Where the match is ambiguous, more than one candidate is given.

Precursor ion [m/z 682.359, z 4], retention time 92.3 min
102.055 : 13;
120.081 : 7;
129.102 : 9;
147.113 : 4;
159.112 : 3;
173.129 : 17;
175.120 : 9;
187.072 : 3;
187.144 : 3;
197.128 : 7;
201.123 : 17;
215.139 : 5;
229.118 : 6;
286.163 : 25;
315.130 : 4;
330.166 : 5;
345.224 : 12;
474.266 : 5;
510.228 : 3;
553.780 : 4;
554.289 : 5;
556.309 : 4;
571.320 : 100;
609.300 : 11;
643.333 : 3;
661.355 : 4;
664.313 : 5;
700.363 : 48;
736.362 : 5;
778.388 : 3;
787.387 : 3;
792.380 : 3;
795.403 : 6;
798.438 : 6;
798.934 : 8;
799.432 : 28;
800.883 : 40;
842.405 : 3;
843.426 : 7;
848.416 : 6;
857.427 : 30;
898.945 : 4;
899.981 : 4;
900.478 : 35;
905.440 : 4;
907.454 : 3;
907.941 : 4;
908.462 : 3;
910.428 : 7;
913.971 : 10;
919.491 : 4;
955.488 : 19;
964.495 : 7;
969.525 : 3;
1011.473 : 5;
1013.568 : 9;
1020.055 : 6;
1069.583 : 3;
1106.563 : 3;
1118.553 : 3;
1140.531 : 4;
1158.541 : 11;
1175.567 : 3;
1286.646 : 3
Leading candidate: ISGDHVSVDTFKGQEILTVEPEGIR (about even) or LSGDHVSVDTFKGQEILTVEPEGIR (about even)
Interpreted peaks (first sequence):
102.055	imm. E
120.081	imm. F
173.129	a_2
175.120	y_1
187.072	internal-EG
187.144	internal-LT-28
197.128	internal-LT-18
201.123	b_2
215.139	internal-LT
229.118	internal-VE
286.163	y_5^2+
315.130	internal-GQE
330.166	internal-TVE
345.224	y_3
474.266	y_4
510.228	b_5
554.289	y_5-17
571.320	y_5
609.300	b_6
643.333	b_18^3+
700.363	y_6
736.362	b_14^2+
795.403	b_8
799.432	y_7
800.883	b_15^2+
848.416	b_16-18^2+
857.427	b_16^2+
899.981	y_16-18^2+
900.478	y_8
910.428	b_9
913.971	b_17^2+
955.488	b_18-18^2+
964.495	b_18^2+
1011.473	b_10
1013.568	y_9
1118.553	b_21-17^2+
1140.531	b_11-18
1158.541	b_11
1286.646	b_12

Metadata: Digest: trypsin. The instrument in this experiment was Orbitrap Exploris 480; ions were fragmented by HCD.